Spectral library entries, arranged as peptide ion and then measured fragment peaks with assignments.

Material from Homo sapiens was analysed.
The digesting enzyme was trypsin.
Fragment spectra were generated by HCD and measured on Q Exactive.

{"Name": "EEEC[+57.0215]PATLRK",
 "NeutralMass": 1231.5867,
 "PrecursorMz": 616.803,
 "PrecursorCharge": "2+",
 "data": [[86.061, 0.06], [86.097, 0.08, "imm. L/I"], [97.029, 0.04], [102.055, 0.26, "a1+"], [110.072, 0.25], [112.087, 0.04, "imm. R-NH3"], [115.087, 0.05], [116.071, 0.03], [127.039, 0.04], [129.066, 0.14], [129.102, 0.14, "y1-H2O+"], [130.050, 0.03], [133.043, 0.31, "imm. C(cam)"], [136.076, 0.27], [145.050, 0.03], [145.097, 0.04], [147.076, 0.08], [147.112, 0.04, "y1+"], [158.092, 0.04], [166.061, 0.03], [167.081, 0.05], [169.097, 0.03], [171.076, 0.06], [175.119, 0.28], [183.149, 0.07], [193.097, 0.13], [195.075, 0.07], [211.144, 0.04], [213.086, 0.12], [225.098, 0.13], [231.097, 0.20, "a2+"], [235.081, 0.06], [236.066, 0.08], [241.081, 0.29, "b2-H2O+"], [244.072, 0.03], [244.165, 0.05], [253.093, 0.34], [254.160, 0.03], [255.142, 0.05], [259.092, 0.14, "b2+"], [272.171, 1.00], [290.080, 0.08], [303.214, 0.04, "y2+"], [343.221, 0.06, "y6++"], [352.113, 0.04], [370.123, 0.09, "b3-H2O+"], [387.150, 0.03], [389.249, 0.03], [414.721, 0.03, "y7-NH3++"], [416.297, 0.05, "y3+"], [423.236, 0.04, "y7++"], [517.344, 0.09, "y4+"], [539.330, 0.05, "PATLR internal"], [540.323, 0.03], [557.342, 0.24], [588.384, 0.09, "y5+"], [668.415, 0.07], [685.437, 0.67, "y6+"], [705.289, 0.04], [717.372, 0.05], [845.469, 0.13, "y7+"], [974.507, 0.09, "y8+"], [976.449, 0.04], [977.448, 0.07]]}
Posterior probability: 0.99

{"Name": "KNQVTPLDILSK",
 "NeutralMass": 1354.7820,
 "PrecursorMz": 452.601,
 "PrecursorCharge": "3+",
 "data": [[101.071, 0.06, "imm. Q"], [110.071, 0.14], [115.087, 0.05], [120.081, 0.31], [127.087, 0.86], [129.102, 0.31, "y1-H2O+"], [130.086, 0.09, "y1-NH3+"], [136.076, 0.12], [143.118, 0.06], [147.112, 0.17, "y1+"], [155.081, 1.00], [158.092, 0.07], [167.118, 0.07], [169.133, 0.06], [175.119, 0.42], [183.149, 0.45], [201.123, 0.19], [204.615, 0.11], [211.143, 0.16], [213.128, 0.09], [216.134, 0.06, "y2-H2O+"], [221.642, 0.10], [223.155, 0.07], [226.119, 0.06, "b2-NH3+"], [228.134, 0.06], [229.117, 0.14], [234.144, 0.30, "y2+"], [240.171, 0.09], [243.108, 0.14], [243.145, 0.08, "b2+"], [251.150, 0.08], [268.164, 0.07], [277.649, 0.15, "b5-NH3++"], [286.163, 0.09, "b5++"], [287.150, 0.06], [305.161, 0.08], [322.186, 0.13], [326.170, 0.56, "PLD internal"], [342.174, 0.07, "NQV internal"], [342.204, 0.08, "LDI internal"], [347.228, 0.19, "y3+"], [353.192, 0.06, "b3-H2O+"], [354.177, 0.09, "b3-NH3+"], [371.203, 0.24, "b3+"], [411.259, 0.14, "VTPL internal"], [435.332, 0.16], [436.220, 0.08], [439.254, 0.20, "PLDI internal"], [442.277, 0.06, "a4+"], [460.312, 0.11, "y4+"], [470.271, 0.15, "b4+"], [508.267, 0.40], [524.342, 0.06], [552.338, 0.06, "PLDIL internal"], [553.307, 0.11, "b5-H2O+"], [554.302, 0.07], [571.321, 0.07, "b5+"], [575.340, 0.18, "y5+"], [618.320, 0.10], [619.306, 0.20], [636.328, 0.68], [688.429, 0.09, "y6+"], [749.410, 0.44], [785.479, 0.21, "y7+"]]}
Posterior probability: 0.99

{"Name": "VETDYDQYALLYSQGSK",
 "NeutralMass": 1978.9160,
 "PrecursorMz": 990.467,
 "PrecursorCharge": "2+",
 "data": [[136.076, 0.58, "imm. Y"], [138.055, 1.00], [144.065, 0.17], [159.091, 0.11], [167.033, 0.09], [168.065, 0.32], [169.133, 0.10], [171.113, 0.08], [175.118, 0.12], [183.149, 0.08], [186.075, 0.23], [197.044, 0.08], [197.128, 0.08], [199.107, 0.19], [201.123, 0.58, "a2+"], [204.086, 0.50], [212.102, 0.08], [216.097, 0.08, "SQ internal"], [217.081, 0.16, "TD internal"], [227.101, 0.19], [229.118, 0.60, "b2+"], [232.139, 0.15], [234.144, 0.12, "y2+"], [244.092, 0.10, "DQ internal"], [251.101, 0.16, "YS internal"], [274.091, 0.30], [279.097, 0.18, "DY internal"], [291.165, 0.26, "y3+"], [310.139, 0.07], [328.150, 0.17], [330.165, 0.07, "b3+"], [346.126, 0.08, "ETD internal"], [347.163, 0.08], [357.176, 0.10], [362.134, 0.07, "TDY-H2O internal"], [366.139, 0.09], [380.145, 0.10, "TDY internal"], [402.200, 0.16, "y4-NH3+"], [407.153, 0.16, "YDQ internal"], [415.227, 0.10], [419.226, 0.13, "y4+"], [444.217, 0.09], [445.186, 0.08, "b4+"], [463.219, 0.09], [491.209, 0.09], [492.283, 0.07], [494.271, 0.07], [495.174, 0.11, "TDYD internal"], [506.256, 0.64, "y5+"], [512.282, 0.41], [515.257, 0.09], [652.300, 0.07, "y6-NH3+"], [669.324, 0.61, "y6+"], [782.406, 0.43, "y7+"], [895.492, 0.30, "y8+"], [966.530, 0.29, "y9+"], [1129.592, 0.22, "y10+"], [1174.605, 0.14], [1240.625, 0.08, "y11-NH3+"], [1260.615, 0.44], [1324.617, 0.08], [1325.619, 0.09], [1372.653, 0.12, "y12+"], [1373.675, 0.08]]}
Posterior probability: 0.99

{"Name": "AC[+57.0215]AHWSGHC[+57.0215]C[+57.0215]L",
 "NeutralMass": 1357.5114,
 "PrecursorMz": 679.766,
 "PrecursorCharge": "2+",
 "data": [[110.072, 1.00, "imm. H"], [115.087, 0.08], [120.081, 0.06], [129.102, 0.07], [133.043, 0.43, "imm. C(cam)"], [136.076, 0.13], [136.087, 0.06], [139.050, 0.09], [141.066, 0.07], [159.091, 0.11, "imm. W"], [175.119, 0.19], [178.064, 0.26], [181.108, 0.15], [195.088, 0.07], [204.080, 0.14, "a2+"], [209.103, 0.15], [212.103, 0.21], [215.048, 0.12], [232.075, 0.26, "b2+"], [246.127, 0.05], [272.171, 0.06], [274.092, 0.05], [274.122, 0.10, "y2-H2O+"], [282.120, 0.09, "SGH internal"], [292.132, 0.17, "y2+"], [296.151, 0.07], [298.097, 0.10], [303.112, 0.05, "b3+"], [311.171, 0.06], [318.123, 0.05], [321.068, 0.20], [324.146, 0.07], [369.137, 0.06], [385.256, 0.06], [395.183, 0.06, "AHW internal"], [412.175, 0.24, "a4+"], [434.153, 0.06, "y3-H2O+"], [440.172, 0.30, "b4+"], [440.688, 0.08], [441.169, 0.07], [442.152, 0.09, "SGHC[+57.0215] internal"], [452.162, 0.15, "y3+"], [454.184, 0.12, "b8++"], [462.697, 0.08], [468.202, 0.08, "HWSG internal"], [485.226, 0.06], [488.695, 0.06], [520.200, 0.10], [583.357, 0.11], [589.223, 0.06, "y4+"], [598.257, 0.13, "a5+"], [600.232, 0.05], [611.208, 0.06], [626.247, 0.08, "b5+"], [628.236, 0.09], [646.247, 0.06, "y5+"], [676.296, 0.05], [713.285, 0.05, "b6+"], [733.278, 0.12, "y6+"], [770.305, 0.13, "b7+"], [817.458, 0.06], [879.368, 0.10, "a8+"], [907.360, 0.09, "b8+"], [919.345, 0.10, "y7+"]]}
Posterior probability: 0.99

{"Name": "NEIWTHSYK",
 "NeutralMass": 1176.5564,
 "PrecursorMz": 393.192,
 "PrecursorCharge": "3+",
 "data": [[84.045, 0.27, "imm. E-H2O"], [84.081, 0.60, "imm. K-NH3"], [86.097, 1.00, "imm. L/I"], [87.056, 0.38, "a1+"], [88.040, 0.09], [102.055, 0.21, "imm. E"], [110.071, 0.48, "imm. H"], [120.081, 0.27], [128.082, 0.26], [129.066, 0.06], [129.102, 0.47, "y1-H2O+"], [130.065, 0.30], [130.086, 0.25, "y1-NH3+"], [132.081, 0.16], [136.039, 0.10], [136.075, 0.40, "imm. Y"], [139.050, 0.05], [141.102, 0.18], [147.113, 0.33, "y1+"], [149.023, 0.24], [157.061, 0.09], [159.091, 0.65, "imm. W"], [167.045, 0.08], [170.060, 0.18], [171.112, 0.08], [173.128, 0.11], [181.060, 0.14], [183.149, 0.05], [185.056, 0.09], [187.087, 0.06], [197.128, 0.10], [199.070, 0.13], [207.112, 0.12], [209.056, 0.14], [215.138, 0.15], [216.098, 0.18, "a2+"], [223.107, 0.08], [225.098, 0.15, "HS internal"], [226.081, 0.11, "b2-H2O+"], [228.171, 0.11], [239.114, 0.16, "TH internal"], [244.092, 0.08, "b2+"], [249.124, 0.05], [267.636, 0.08, "y4++"], [272.172, 0.13], [277.117, 0.25], [294.145, 0.06], [295.127, 0.17], [308.136, 0.07, "THS-H2O internal"], [310.176, 0.11, "y2+"], [318.160, 0.14, "y5++"], [323.122, 0.10], [326.145, 0.10, "THS internal"], [347.960, 0.07], [388.161, 0.06, "HSY internal"], [397.207, 0.32, "y3+"], [402.686, 0.27, "y6-NH3++"], [411.200, 0.14, "y6++"], [495.199, 0.06], [516.257, 0.08, "y4-H2O+"], [534.267, 0.19, "y4+"], [617.300, 0.06, "y5-H2O+"], [635.317, 0.31, "y5+"], [821.398, 0.09, "y6+"]]}
Posterior probability: 0.99